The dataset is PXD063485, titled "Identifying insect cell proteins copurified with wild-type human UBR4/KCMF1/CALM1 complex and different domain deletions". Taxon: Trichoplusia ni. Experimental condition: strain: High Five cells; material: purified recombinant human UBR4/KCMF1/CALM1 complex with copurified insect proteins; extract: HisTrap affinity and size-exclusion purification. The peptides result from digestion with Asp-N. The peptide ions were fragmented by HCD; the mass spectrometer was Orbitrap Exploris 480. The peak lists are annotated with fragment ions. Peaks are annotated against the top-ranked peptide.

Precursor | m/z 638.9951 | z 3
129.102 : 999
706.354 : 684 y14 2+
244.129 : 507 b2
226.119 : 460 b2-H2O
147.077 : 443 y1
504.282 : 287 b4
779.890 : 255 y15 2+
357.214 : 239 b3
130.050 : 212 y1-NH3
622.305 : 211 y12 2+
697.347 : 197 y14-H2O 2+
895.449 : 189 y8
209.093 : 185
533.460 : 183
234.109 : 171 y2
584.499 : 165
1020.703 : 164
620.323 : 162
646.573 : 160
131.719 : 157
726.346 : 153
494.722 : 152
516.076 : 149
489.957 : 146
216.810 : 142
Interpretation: DKIFPAGPGHFGKEISSQ (0.90)
Mods: none
Chemical formula: C87H131N23O26
Mass error: -0.0 ppm
Cleavages seen: 7 of 17
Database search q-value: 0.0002
Source protein: alpha-1,2-Mannosidase (LOC113495555, A0A7E5VP90)
Location: 611-628
Species: Trichoplusia ni
Neutral mass: 1913.963 Da